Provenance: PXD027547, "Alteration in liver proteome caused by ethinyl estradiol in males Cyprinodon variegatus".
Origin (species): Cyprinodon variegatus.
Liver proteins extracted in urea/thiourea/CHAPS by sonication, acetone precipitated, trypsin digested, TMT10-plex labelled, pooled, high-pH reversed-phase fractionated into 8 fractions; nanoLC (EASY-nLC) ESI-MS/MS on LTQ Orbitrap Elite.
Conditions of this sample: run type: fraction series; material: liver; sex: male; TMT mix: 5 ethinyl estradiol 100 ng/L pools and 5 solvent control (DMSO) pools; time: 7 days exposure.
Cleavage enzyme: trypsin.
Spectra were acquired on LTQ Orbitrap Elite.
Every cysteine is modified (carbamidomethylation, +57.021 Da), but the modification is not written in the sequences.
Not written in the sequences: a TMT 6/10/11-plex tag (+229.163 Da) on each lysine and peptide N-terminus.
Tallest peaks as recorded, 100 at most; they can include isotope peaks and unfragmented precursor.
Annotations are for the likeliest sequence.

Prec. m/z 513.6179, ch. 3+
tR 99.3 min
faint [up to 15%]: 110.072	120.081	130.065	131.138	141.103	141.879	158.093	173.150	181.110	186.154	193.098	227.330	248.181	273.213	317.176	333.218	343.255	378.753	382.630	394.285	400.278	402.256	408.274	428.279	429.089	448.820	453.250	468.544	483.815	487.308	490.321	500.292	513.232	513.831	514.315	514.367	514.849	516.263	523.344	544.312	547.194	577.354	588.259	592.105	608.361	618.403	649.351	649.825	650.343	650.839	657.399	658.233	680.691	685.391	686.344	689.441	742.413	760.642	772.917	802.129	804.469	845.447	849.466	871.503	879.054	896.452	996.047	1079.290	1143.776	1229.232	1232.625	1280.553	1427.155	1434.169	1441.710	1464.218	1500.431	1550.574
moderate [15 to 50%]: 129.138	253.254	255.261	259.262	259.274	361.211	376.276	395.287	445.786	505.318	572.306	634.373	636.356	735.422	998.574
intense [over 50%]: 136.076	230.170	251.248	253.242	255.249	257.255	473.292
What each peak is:
  376.276 y1
  490.321 y2
  577.354 y3
  634.373 y4
  361.211 b1
  572.306 b3
  685.391 b4
  742.413 b5
  473.292 y2-NH3
  333.218 a1
  544.312 a3
  657.399 a4
  136.076 Y immonium
  230.170 whole tag
  129.138 reporter ion
  131.138 reporter ion
Suggested sequence: MPNIGYGSNK (confident, 99%)
PTMs: only the fixed ones
Chemical formula: C62[13C]8H113N15[15N]2O19S
Calculated mass: 1537.8328 Da
Intensity explained: 30%
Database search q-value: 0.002
Protein match: 60S ribosomal protein L32 (A0A3Q2CX18)
Position in protein: 55-64
Taxon: Cyprinodon variegatus
Observed mass: 1537.832 Da
Specificity: one end was not made by the enzyme